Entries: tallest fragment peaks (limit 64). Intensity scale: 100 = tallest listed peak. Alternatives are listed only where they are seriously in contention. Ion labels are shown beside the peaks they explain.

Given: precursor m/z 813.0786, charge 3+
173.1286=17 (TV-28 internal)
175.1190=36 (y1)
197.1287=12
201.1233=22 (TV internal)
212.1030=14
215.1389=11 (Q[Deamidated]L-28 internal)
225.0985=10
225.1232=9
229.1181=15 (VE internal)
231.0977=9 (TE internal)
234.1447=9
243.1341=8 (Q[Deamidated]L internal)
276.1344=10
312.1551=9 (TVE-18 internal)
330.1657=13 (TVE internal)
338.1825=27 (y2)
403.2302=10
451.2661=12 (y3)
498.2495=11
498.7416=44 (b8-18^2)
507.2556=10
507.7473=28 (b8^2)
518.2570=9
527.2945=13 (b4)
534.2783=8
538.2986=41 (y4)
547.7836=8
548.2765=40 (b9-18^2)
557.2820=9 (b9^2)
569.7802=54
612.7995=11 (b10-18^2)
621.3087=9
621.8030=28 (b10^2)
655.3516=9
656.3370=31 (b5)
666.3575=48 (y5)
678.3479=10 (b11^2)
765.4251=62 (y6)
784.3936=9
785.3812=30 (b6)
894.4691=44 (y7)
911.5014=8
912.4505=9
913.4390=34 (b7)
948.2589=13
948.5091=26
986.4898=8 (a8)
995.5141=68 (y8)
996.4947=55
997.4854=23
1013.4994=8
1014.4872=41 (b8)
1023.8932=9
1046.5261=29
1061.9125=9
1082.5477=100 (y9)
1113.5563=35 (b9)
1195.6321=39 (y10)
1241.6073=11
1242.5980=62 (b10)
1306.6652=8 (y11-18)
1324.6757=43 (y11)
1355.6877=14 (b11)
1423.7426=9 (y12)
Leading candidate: RQQ[Deamidated]LEEQTVELSTEVQSLYR - 50% / RQ[Deamidated]QLEEQTVELSTEVQSLYR - 45%
Too few site-determining ions to place the modification firmly.
Protein match: DNA repair protein RAD50 (RAD50, Q92878)
Protein positions: 884-903
Organism: Homo sapiens
Measured neutral mass: 2436.214 Da

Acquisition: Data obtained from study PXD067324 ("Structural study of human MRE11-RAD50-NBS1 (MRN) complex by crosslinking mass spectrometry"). Sample from Homo sapiens. Crosslinking mass spectrometry of purified recombinant human MRE11-RAD50-NBS1 (MRN) complex bound to DNA in the presence of ATM, to support cryo-EM structural models of DNA end sensing. One crosslinked gel sample was injected twice with two stepped collision energy settings. Conditions of this sample: material: purified recombinant MRN complex with ATM and DNA; strain: Expi293F (expression host); treatment: BS3 crosslinking with 80 bp dsDNA, ATP and ATM; extract: in-gel trypsin digest. Enzyme used for proteolysis: trypsin. Measured on Orbitrap Exploris 480. Fragment peaks have been charge-reduced to 1+ wherever their charge could be determined.